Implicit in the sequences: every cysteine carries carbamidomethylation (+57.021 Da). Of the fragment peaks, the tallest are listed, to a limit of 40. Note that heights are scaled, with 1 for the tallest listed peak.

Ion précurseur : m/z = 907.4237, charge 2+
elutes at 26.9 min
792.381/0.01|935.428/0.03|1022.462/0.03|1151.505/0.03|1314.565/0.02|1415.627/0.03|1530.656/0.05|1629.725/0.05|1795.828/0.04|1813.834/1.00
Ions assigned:
b7	792.381
y7	935.428
y8	1022.462
y9	1151.505
y10	1314.565
y11	1415.627
y12	1530.656
y13	1629.725
parent	1813.834
Leading candidate: ALVDTYESPDHYFEK
Chance of being right: 99%
Modified residues: none | Theoretical neutral mass: 1812.8206 Da | Precursor mass error: +6.7 ppm | Intensity explained: 97% | Bond coverage: 7 of 14 | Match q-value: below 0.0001 | Measured neutral mass: 1812.833 Da

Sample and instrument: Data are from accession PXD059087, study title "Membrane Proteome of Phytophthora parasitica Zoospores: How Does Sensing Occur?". The sample was sourced from Phytophthora nicotianae. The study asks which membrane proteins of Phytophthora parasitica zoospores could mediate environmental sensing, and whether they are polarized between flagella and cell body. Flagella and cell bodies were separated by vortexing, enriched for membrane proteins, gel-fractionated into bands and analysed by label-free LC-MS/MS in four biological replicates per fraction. Experimental condition: material: zoospore flagella membrane fraction; time: zoospore stage; medium: V8 liquid medium, then 2% water agar for 7 days, zoospores released in water; extract: membrane-enriched (Mem-PER), SDS-PAGE gel band in-gel tryptic digest. Protease for the digest: trypsin. The mass spectrometer was timsTOF Pro.